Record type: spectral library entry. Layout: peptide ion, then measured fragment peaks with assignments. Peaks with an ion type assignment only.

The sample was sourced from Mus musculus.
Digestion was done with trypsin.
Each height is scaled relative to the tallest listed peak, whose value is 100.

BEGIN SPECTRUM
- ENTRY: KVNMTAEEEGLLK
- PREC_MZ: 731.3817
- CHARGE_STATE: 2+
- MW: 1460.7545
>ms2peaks
• 325.189, 3% (b3-17)
• 430.304, 2% (y4)
• 574.305, 1% (b5)
• 688.388, 5% (y6)
• 722.868, 7% (p-17^2)
• 817.436, 1% (y7)
• 875.427, 2% (a8)
• 888.458, 3% (y8)
• 903.415, 2% (b8)
• 989.506, 10% (y9)
• 1120.549, 2% (y10)
• 1234.594, 4% (y11)
• 1461.761, 100% (p)
END SPECTRUM
Estimated confidence: 99%